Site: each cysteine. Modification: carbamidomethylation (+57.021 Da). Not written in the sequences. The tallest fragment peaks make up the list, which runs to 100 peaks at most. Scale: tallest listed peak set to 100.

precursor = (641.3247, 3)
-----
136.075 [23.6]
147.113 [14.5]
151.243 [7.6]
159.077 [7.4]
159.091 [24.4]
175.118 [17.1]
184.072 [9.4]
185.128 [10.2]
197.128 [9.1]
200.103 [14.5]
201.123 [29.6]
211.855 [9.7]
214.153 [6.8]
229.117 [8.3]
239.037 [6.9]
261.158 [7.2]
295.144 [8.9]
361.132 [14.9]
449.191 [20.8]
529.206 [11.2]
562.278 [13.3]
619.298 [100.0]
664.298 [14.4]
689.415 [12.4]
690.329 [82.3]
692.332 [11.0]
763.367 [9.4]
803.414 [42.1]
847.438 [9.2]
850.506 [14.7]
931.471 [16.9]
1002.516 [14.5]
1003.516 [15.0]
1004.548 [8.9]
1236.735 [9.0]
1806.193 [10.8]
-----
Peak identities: [(175.118, "y1 +R"), (449.191, "y3 +CN"), (562.278, "y4 +L"), (619.298, "y5 +G"), (690.329, "y6 +A"), (803.414, "y7 +I"), (931.471, "y8 +Q"), (1002.516, "y9 +A"), (361.132, "b4"), (529.206, "b5-H2O"), (185.128, "int. LA"), (200.103, "int. AQ"), (261.158, "int. FI"), (159.091, "Imm-W"), (1003.516, "y9 M+1")]
Possible peptides:
  GSDTWFILAQIAGLCNR (confidence 99%)
Theoretical neutral mass: 1920.9516 Da
Matched intensity: 63%
Bond coverage: 9 of 16
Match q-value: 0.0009
Neutral mass: 1920.952 Da
Stretches of unproven order: G1-T4, W5-L8, C15-N16

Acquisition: The sample was prepared from Ovis aries. Washed sperm lysed in urea buffer, acetone-precipitated, reduced with DTT, alkylated with iodoacetamide, trypsin digested, C18 desalted; nano-UHPLC C18 with 170 min gradient, Q Exactive Plus, positive-mode DDA top-20 HCD, technical duplicates. Recorded for this sample: strain: hair sheep. Proteins were cut into peptides with trypsin. The instrument used was Q Exactive Plus.